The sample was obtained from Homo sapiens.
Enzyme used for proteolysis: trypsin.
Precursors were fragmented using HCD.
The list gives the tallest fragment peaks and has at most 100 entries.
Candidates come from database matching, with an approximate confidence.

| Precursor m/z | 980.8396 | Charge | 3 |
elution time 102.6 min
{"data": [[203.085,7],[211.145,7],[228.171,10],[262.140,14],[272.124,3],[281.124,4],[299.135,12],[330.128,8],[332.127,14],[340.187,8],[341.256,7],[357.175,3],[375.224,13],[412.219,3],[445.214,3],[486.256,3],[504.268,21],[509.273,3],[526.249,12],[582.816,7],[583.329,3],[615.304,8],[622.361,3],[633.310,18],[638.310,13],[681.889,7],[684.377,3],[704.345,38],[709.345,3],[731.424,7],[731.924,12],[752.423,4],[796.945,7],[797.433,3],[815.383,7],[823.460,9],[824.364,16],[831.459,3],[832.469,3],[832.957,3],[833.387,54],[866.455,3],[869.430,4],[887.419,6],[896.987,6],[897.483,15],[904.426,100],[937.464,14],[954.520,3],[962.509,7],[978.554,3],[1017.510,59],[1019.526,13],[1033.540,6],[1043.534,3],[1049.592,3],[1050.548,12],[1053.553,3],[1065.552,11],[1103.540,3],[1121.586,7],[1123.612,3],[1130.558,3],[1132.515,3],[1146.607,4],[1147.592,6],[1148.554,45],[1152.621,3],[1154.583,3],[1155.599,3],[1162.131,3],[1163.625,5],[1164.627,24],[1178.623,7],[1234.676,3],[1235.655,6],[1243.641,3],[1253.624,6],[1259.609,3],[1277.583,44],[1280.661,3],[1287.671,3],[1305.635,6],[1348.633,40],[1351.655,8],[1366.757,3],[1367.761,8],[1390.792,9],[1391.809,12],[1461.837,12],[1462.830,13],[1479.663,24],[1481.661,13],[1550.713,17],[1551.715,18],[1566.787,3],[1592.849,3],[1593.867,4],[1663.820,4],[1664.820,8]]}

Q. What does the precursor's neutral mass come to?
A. 2939.497 Da, found by subtracting 1.00728 from the m/z and multiplying the difference by 3.

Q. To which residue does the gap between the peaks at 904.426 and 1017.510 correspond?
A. The gap equals 113.084 and corresponds to leucine or isoleucine (L/I), which has a residue mass of 113.084.

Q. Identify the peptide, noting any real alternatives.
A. VKIPSNPLEADILAMAEMIAEAEELDK
Probability: 0.99

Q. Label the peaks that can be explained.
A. 203.085: AM internal | 211.145: b2-NH3 | 228.171: b2 | 262.140: y2 | 272.124: AEA internal | 281.124: PSN-H2O internal | 299.135: PSN internal | 330.128: EAE internal | 332.127: MAE internal | 340.187: PLE internal | 341.256: b3 | 375.224: y3 | 412.219: IPSN internal | 445.214: AEMI internal | 486.256: y4-H2O | 504.268: y4 | 509.273: PSNPL internal | 526.249: PLEAD internal | 582.816: b11++ | 615.304: y5-H2O | 622.361: b6-NH3 | 633.310: y5 | 704.345: y6 | 731.424: b14++ | 731.924: b14++ iso1 | 796.945: b15++ | 815.383: y7-H2O | 823.460: b16-H2O++ | 832.469: b16++ | 833.387: y7 | 896.987: b17++ | 904.426: y8 | 937.464: y17-H2O++ | 962.509: b18++ | 978.554: b9 | 1017.510: y9 | 1049.592: b10 | 1130.558: y10-H2O | 1146.607: b11-H2O | 1147.592: b11-NH3 | 1148.554: y10 | 1154.583: b22++ | 1164.627: b11 | 1277.583: y11 | 1348.633: y12 | 1390.792: b13 | 1461.837: b14 | 1462.830: b14 iso1 | 1479.663: y13 | 1550.713: y14 | 1551.715: y14 iso1 | 1592.849: b15 | 1663.820: y15

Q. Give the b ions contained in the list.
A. b2, b3, b9, b10, b11, b13, b14, b15, b16, b17, b18 and b22.

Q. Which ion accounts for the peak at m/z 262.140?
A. m/z 262.140, ion y2, the last 2 residues (DK), charge 1+.

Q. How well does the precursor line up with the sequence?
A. Using the theoretical m/z of 980.8363, one obtains an error of +3.3 ppm.